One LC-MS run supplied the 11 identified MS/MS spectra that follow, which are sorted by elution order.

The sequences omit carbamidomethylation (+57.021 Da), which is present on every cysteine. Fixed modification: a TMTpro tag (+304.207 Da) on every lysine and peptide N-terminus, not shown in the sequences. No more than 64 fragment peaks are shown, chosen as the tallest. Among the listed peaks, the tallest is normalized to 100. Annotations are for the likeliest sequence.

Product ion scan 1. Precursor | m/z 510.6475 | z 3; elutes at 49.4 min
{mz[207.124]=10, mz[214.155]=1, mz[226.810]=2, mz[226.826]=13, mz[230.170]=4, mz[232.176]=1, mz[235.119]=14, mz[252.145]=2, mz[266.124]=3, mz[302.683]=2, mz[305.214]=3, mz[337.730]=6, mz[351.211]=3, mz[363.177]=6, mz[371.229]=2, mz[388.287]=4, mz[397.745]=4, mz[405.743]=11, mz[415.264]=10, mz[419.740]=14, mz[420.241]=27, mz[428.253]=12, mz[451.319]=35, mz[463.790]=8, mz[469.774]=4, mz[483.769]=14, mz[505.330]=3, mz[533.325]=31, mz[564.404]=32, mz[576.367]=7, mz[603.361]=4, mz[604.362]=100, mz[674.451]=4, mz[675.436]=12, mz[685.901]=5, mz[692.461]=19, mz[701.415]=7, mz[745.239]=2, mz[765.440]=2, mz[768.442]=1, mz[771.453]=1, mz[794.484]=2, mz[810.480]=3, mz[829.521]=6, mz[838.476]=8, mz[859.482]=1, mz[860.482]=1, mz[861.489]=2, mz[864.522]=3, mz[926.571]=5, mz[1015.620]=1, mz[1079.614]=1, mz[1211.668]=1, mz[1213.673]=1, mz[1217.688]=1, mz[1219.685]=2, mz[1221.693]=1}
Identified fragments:
  451.319 y1
  564.404 y2
  692.461 y3
  829.521 y4
  415.264 y4^2
  926.571 y5
  463.790 y5^2
  420.241 b1
  533.325 b2
  604.362 b3
  701.415 b4
  838.476 b5
  419.740 b5^2
  483.769 b6^2
  1079.614 b7
  674.451 y3-H2O
  675.436 y3-NH3
  505.330 a2
  576.367 a3
  810.480 a5
  207.124 internal-PH-CO
  235.119 internal-PH
  266.124 internal-HQ
  363.177 internal-PHQ
  305.214 tag ion
Likeliest peptide: DLAPHQLK - 0.99
Formula: C57[13C]14H118N14[15N]4O18 | Precursor mass error: -1.0 ppm | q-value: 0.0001

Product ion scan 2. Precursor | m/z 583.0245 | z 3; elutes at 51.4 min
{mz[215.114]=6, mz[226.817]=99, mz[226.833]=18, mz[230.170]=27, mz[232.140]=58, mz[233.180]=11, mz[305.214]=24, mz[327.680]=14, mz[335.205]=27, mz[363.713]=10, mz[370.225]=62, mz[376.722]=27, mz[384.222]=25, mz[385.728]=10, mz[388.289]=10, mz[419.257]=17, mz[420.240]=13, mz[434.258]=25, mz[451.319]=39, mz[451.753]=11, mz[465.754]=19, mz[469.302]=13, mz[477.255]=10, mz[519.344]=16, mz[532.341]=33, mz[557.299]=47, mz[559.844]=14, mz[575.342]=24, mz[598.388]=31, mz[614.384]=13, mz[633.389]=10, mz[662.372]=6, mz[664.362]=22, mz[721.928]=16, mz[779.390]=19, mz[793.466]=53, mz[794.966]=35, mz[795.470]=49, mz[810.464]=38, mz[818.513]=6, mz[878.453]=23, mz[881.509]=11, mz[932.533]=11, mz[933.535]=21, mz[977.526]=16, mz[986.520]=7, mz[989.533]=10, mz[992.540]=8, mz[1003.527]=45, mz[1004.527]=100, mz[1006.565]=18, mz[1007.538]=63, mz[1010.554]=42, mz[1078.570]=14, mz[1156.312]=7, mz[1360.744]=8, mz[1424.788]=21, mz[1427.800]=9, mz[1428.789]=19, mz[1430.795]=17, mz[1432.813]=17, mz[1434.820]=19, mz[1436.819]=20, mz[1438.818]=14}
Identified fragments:
  451.319 y1
  598.388 y2
  810.464 y4
  881.509 y5
  434.258 b1
  469.302 b3^2
  575.342 b5^2
  305.214 tag ion
Likeliest peptide: EKAPDFK - 0.90
Formula: C62[13C]21H134N12[15N]6O21 | Precursor mass error: +1.1 ppm | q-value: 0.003

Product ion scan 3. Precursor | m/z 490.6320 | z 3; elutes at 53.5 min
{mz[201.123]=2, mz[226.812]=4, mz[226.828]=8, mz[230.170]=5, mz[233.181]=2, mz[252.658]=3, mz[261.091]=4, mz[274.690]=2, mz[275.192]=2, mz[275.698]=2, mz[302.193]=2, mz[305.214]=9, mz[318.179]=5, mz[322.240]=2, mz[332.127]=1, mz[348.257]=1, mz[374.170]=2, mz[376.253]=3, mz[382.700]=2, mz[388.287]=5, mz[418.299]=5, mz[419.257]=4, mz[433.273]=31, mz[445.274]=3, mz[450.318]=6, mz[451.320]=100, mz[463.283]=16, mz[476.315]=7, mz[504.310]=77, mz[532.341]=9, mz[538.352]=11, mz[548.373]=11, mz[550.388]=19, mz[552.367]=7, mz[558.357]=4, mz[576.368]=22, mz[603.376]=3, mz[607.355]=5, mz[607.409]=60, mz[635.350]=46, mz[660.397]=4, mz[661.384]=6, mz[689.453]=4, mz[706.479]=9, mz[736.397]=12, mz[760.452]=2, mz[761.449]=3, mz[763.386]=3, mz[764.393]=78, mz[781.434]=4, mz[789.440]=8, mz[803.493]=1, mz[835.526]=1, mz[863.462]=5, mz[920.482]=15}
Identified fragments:
  451.320 y1
  538.352 y2
  781.434 y4
  504.310 y6^2
  376.253 b1
  463.283 b2
  576.368 b3
  689.453 b4
  803.493 b5
  445.274 b2-H2O
  558.357 b3-H2O
  348.257 a1
  548.373 a3
  305.214 tag ion
Likeliest peptide: ASIINESK - 0.99
Formula: C52[13C]14H114N12[15N]4O20 | Precursor mass error: -0.3 ppm | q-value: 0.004
Probably mixed in: QAMEVGVK [z=3] - y2 550.388, y3 607.409, b3 635.350, y4 706.479, b4 764.393, y5 835.526, b5 863.462, b6 920.482

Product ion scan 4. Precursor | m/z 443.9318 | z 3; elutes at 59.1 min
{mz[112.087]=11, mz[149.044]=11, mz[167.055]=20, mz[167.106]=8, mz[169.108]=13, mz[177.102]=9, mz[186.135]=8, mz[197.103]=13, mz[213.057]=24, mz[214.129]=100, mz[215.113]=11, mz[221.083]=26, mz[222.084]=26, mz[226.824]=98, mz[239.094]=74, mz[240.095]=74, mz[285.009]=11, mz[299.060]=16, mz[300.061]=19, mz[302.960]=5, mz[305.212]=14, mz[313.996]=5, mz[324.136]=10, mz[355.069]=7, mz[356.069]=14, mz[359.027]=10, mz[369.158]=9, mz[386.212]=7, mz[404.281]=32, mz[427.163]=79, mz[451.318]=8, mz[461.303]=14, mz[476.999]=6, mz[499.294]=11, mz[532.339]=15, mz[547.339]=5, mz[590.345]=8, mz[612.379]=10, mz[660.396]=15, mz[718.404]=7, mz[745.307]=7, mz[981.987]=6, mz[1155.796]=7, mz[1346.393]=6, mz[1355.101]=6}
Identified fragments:
  386.212 y3
  499.294 y4
  612.379 y5
  404.281 b1
  461.303 b2
  590.345 b3
  718.404 b4
  112.087 imm(R-NH3)
  305.212 tag ion
Likeliest peptide: VGEQLLNPR - 0.90
Formula: C52[13C]7H101N15[15N]2O17 | Precursor mass error: -0.1 ppm | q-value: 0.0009

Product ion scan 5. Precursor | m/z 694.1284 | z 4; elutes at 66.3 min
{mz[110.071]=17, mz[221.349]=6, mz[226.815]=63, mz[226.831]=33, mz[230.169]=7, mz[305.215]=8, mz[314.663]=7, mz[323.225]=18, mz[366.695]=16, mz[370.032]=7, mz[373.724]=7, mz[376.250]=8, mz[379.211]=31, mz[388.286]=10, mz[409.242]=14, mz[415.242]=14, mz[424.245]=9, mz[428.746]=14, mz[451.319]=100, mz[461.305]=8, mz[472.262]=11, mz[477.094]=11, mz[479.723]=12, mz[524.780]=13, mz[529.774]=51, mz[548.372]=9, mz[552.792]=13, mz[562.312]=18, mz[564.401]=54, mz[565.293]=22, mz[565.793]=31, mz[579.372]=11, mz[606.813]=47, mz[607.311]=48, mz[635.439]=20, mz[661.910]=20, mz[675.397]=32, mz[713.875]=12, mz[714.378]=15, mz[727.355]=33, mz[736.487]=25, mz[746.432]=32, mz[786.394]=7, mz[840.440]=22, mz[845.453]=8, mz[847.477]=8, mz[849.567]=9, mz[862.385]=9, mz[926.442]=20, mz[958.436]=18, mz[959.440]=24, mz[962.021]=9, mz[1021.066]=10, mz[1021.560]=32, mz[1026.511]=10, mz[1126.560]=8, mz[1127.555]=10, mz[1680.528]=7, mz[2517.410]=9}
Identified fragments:
  451.319 y1
  564.401 y2
  376.250 b1
  562.312 b3
  675.397 b4
  746.432 b5
  847.477 b6
  305.215 tag ion
Likeliest peptide: AEGLATQEALNQSGVSTM(ox)TLK - 0.90
Formula: C105[13C]14H203N27[15N]4O41S | Precursor mass error: +0.7 ppm | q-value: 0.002

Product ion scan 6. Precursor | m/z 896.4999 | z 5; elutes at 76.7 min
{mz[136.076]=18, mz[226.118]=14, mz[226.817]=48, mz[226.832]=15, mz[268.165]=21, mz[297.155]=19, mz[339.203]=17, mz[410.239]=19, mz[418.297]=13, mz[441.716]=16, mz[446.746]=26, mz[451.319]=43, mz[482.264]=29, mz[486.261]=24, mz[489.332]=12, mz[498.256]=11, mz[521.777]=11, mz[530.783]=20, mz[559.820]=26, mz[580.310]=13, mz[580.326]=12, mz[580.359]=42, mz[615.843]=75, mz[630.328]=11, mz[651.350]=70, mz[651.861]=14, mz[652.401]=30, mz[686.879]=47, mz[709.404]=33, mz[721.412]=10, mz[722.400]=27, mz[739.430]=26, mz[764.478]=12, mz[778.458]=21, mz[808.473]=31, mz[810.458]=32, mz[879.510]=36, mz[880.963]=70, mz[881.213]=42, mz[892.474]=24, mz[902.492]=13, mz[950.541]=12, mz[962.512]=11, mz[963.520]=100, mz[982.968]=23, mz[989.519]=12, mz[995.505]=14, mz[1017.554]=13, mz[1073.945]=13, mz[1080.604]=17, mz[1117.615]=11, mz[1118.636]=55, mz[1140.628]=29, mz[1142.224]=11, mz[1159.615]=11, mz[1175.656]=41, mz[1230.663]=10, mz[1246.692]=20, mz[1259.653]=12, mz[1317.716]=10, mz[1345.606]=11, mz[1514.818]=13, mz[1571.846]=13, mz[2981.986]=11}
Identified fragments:
  451.319 y1
  580.359 y2
  764.478 y4
  1073.945 y21^3
  418.297 b1
  489.332 b2
  652.401 b3
  739.430 b4
  902.492 b5
  989.519 b6
  1259.653 b9
  1017.554 b19^3
  721.412 b4-H2O
  136.076 imm(Y)
Likeliest peptide: LAYSYSAQAPLVDEEKEKDPSLAPQALAEK - 0.90
Formula: C177[13C]28H329N39[15N]8O62 | Precursor mass error: -2.4 ppm | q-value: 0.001

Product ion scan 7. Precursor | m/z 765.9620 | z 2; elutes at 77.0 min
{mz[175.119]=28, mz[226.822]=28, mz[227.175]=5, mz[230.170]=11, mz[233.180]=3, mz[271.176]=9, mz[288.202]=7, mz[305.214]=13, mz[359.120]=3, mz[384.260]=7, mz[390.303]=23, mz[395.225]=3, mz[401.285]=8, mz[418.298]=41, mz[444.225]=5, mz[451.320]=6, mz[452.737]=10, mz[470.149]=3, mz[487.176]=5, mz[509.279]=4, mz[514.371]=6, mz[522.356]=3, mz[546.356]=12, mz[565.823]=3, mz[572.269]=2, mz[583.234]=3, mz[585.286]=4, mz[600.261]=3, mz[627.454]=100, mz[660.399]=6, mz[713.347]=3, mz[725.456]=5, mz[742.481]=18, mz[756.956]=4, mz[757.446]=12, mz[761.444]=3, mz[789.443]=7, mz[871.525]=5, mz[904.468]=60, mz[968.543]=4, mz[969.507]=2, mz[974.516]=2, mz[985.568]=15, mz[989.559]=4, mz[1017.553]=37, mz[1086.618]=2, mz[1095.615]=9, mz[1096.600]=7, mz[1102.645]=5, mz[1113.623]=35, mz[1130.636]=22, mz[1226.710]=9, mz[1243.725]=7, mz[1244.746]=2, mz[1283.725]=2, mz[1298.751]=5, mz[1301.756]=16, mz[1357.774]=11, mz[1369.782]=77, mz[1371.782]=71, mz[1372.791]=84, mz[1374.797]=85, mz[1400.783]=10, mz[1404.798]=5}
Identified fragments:
  175.119 y1
  288.202 y2
  401.285 y3
  514.371 y4
  627.454 y5
  742.481 y6
  871.525 y7
  985.568 y8
  1113.623 y9
  418.298 b1
  546.356 b2
  660.399 b3
  789.443 b4
  904.468 b5
  1017.553 b6
  1130.636 b7
  1243.725 b8
  271.176 y2-NH3
  384.260 y3-NH3
  725.456 y6-NH3
  968.543 y8-NH3
  1095.615 y9-H2O
  1096.600 y9-NH3
  390.303 a1
  761.444 a4
  989.559 a6
  1102.645 a7
  756.956 precursor-H2O^2
  757.446 precursor-NH3^2
  227.175 internal-LI
  359.120 internal-NED
  487.176 internal-QNED
  305.214 tag ion
Likeliest peptide: IQNEDLIILR - 0.99
Formula: C62[13C]7H120N16[15N]2O20 | Precursor mass error: -0.5 ppm | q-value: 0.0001

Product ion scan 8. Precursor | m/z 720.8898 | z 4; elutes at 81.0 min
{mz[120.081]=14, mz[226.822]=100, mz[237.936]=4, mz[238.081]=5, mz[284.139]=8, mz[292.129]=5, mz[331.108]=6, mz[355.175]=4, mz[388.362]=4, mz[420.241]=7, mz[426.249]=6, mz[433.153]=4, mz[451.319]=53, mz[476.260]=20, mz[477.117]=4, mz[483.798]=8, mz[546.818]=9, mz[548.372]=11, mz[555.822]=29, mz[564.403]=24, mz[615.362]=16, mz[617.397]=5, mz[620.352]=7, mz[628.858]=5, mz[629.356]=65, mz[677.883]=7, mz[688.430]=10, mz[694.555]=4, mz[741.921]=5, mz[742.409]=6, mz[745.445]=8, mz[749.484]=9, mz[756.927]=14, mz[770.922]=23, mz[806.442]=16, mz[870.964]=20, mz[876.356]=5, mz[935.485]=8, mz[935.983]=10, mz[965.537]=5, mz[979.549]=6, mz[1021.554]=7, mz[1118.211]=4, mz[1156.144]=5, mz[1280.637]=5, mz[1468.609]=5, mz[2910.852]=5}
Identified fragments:
  451.319 y1
  564.403 y2
  749.484 y4
  483.798 b3^2
  555.822 b5^2
  629.356 b6^2
  677.883 b7^2
  770.922 b8^2
  806.442 b9^2
  870.964 b10^2
  935.485 b11^2
  546.818 b5-H2O^2
  620.352 b6-H2O^2
  284.139 internal-PW
  292.129 internal-GSF
  355.175 internal-PWA
  120.081 imm(F)
  935.983 b11^2 M+1
Likeliest peptide: NKDGSFPWAEEFDGQIK - 0.99
Formula: C113[13C]21H201N25[15N]6O38 | Precursor mass error: +0.9 ppm | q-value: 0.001

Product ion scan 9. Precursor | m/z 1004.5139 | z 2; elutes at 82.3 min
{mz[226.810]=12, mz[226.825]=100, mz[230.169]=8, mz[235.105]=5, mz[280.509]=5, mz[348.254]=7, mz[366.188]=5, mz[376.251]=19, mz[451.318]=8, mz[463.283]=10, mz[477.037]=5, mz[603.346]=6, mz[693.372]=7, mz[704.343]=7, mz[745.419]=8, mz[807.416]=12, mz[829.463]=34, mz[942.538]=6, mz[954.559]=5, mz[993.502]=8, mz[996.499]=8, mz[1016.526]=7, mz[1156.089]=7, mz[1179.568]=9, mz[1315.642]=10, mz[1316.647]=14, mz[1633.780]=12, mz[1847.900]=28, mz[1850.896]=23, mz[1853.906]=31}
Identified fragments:
  829.463 y6
  1315.642 y10
  376.251 b1
  463.283 b2
  693.372 b4
  807.416 b5
  993.502 b6
  1179.568 b8
  348.254 a1
  1316.647 y10 M+1
Likeliest peptide: ASTENWADNIQWLR - 0.90
Formula: C83[13C]7H135N23[15N]2O27 | Precursor mass error: -0.1 ppm | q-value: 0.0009

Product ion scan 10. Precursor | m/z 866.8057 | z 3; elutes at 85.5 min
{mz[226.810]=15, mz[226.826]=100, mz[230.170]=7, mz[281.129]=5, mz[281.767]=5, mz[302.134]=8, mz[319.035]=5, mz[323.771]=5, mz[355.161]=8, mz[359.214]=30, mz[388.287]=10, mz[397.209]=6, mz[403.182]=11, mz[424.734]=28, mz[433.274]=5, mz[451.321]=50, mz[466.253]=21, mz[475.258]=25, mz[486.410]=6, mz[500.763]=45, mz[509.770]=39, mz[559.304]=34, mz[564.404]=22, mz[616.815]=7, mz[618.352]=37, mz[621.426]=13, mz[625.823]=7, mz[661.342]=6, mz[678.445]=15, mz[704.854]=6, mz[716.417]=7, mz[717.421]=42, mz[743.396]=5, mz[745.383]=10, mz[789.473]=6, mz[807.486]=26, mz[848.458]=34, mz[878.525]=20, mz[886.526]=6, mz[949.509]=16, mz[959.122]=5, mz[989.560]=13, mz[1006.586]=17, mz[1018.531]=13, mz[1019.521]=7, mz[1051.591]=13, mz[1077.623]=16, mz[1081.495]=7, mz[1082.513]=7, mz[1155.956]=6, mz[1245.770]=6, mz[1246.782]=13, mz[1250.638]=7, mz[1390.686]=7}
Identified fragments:
  451.321 y1
  564.404 y2
  678.445 y3
  807.486 y4
  878.525 y5
  1006.586 y6
  1077.623 y7
  433.274 b2
  618.352 b4
  717.421 b5
  848.458 b6
  949.509 b7
  1250.638 b10
  789.473 y4-H2O
  989.560 y6-NH3
  1018.531 b8-H2O
  1019.521 b8-NH3
  1390.686 b12-H2O
  302.134 internal-SVD
  403.182 internal-TSVD
Likeliest peptide: GAANVMTSVDASLAQAENLK - 0.99
Formula: C98[13C]14H190N26[15N]4O37S | Precursor mass error: -1.0 ppm | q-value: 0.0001

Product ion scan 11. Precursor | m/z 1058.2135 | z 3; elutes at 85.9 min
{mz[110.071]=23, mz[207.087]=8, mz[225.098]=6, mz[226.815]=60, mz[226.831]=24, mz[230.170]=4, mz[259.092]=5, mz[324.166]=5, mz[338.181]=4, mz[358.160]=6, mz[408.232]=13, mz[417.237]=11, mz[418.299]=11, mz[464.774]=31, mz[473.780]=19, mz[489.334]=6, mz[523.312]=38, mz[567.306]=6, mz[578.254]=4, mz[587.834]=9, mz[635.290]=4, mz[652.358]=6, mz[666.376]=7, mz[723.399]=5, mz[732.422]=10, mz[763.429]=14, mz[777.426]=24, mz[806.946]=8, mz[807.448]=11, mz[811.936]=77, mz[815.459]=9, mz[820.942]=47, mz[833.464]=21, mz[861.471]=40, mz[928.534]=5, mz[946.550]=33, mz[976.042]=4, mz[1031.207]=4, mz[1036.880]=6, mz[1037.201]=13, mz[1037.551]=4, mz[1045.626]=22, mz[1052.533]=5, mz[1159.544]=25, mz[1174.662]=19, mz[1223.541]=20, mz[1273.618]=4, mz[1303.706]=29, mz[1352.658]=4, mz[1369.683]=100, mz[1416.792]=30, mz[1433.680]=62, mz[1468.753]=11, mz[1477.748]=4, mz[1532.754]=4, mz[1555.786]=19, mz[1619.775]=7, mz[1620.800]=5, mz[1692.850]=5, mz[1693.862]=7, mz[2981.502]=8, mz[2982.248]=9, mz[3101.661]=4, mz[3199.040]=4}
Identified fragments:
  635.290 y5
  1223.541 y11
  1433.680 y13
  1532.754 y14
  1619.775 y15
  418.299 b1
  489.334 b2
  732.422 b4
  833.464 b5
  946.550 b6
  1045.626 b7
  1174.662 b8
  1303.706 b9
  1416.792 b10
  777.426 b11^2
  820.942 b12^2
  1159.544 y11-CH4SO
  1369.683 y13-CH4SO
  1468.753 y14-CH4SO
  1555.786 y15-CH4SO
  1692.850 y16-CH4SO
  815.459 b5-H2O
  928.534 b6-H2O
  811.936 b12-H2O^2
  861.471 b13-H2O^2
  2981.502 b25-NH3
  1036.880 precursor-CH4SO^3
  1052.533 precursor-NH3^3
  207.087 internal-HS-H2O
  225.098 internal-HS
  259.092 internal-EE
  324.166 internal-HSV
  338.181 internal-LHS
  358.160 internal-VEE
  110.071 imm(H)
  1693.862 y16-CH4SO M+1
Likeliest peptide: LANETLVEELHSVPLPASFGENM(ox)QAR - 0.99
Formula: C132[13C]7H223N35[15N]2O45S | Precursor mass error: -0.3 ppm | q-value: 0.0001

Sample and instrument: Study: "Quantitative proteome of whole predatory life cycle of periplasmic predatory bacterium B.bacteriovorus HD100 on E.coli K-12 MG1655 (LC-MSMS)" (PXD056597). This sample is of Bdellovibrio bacteriovorus HD100 origin. Experimental condition: strain: HD100 and K-12 MG1655; material: cell pellet; genotype: wild type; medium: Ca/HEPES buffer. Protein digestion was performed with trypsin. Spectrometer: Orbitrap Fusion Lumos.